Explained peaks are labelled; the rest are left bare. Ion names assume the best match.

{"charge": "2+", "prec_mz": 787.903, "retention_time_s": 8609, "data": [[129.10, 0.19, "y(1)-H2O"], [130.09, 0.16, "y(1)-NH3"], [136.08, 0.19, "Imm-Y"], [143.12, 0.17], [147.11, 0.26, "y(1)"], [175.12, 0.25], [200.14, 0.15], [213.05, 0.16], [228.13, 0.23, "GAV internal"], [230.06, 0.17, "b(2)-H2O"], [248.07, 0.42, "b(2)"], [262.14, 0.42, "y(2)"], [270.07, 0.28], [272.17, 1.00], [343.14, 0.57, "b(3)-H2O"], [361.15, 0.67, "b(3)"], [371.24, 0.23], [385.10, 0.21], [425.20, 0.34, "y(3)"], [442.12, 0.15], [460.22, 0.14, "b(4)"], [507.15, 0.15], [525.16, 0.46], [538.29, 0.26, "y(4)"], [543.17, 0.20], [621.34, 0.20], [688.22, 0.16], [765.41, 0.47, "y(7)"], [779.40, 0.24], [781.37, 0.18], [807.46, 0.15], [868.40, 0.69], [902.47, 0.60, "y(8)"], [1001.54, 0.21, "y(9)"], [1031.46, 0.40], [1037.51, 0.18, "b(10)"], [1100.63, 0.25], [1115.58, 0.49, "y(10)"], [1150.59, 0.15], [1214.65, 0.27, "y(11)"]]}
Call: C(+57.02)SLVNVHGAVLYDK (firm)
Mods: carbamidomethylation on C1 | Theoretical neutral mass: 1573.7923 Da | Explained intensity: 52% | Bonds covered: 10 of 13 | Observed mass: 1573.791 Da | Stretches of unproven order: C1-S2, G8-V10

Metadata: The material is from Homo sapiens. The digesting enzyme was trypsin. The fragmentation method was HCD.